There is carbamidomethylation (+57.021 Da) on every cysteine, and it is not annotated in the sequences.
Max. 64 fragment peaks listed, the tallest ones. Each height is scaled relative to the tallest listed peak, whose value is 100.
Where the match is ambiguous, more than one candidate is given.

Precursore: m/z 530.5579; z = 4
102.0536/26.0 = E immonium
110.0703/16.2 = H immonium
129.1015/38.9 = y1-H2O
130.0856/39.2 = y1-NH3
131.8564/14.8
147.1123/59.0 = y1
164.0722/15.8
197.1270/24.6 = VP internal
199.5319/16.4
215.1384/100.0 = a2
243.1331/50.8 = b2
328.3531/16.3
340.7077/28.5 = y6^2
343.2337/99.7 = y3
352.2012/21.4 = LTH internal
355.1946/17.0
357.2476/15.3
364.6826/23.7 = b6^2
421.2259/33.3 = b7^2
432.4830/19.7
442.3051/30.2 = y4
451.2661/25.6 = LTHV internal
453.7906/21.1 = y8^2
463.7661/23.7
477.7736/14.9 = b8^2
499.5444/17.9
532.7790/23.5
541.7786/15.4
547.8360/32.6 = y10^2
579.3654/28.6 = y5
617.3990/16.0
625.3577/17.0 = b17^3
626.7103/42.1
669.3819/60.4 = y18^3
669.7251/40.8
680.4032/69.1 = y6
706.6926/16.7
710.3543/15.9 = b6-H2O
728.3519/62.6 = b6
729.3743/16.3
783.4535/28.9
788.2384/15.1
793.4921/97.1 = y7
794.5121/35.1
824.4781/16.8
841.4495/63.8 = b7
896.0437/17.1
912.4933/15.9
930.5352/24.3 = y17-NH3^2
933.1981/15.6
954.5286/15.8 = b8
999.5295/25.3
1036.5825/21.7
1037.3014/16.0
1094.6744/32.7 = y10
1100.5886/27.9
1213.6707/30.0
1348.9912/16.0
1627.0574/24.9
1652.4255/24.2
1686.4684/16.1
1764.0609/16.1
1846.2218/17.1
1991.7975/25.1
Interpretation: IEEARELLASTILTHVPVK
Match confidence: almost certain
Precursor error: -1.1 ppm | Bonds covered: 14 of 18

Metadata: Sample species: Homo sapiens. Proteins were cut into peptides with trypsin. The fragmentation method was HCD.